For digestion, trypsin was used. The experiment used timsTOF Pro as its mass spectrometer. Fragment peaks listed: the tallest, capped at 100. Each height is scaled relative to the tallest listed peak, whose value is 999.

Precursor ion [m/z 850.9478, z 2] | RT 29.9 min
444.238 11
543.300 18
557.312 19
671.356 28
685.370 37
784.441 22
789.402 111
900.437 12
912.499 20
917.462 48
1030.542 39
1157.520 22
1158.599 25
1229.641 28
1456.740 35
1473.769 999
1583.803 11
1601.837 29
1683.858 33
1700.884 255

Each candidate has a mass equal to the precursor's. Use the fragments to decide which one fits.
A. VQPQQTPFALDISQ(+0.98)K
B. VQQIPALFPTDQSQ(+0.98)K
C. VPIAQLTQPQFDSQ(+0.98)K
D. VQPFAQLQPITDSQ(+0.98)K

Option D: VQPFAQLQPITDSQ(+0.98)K.

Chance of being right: 0.90
Interpreted peaks: b5 543.300, internal PFAQL 557.312, b6 671.356, internal PFAQLQ 685.370, b7 784.441, y7 789.402, y8-NH3 900.437, b8 912.499, y8 917.462, y9 1030.542, y10 1158.599, y11 1229.641, y13-NH3 1456.740, y13 1473.769, y14-H2O 1583.803, y14 1601.837, parent 1700.884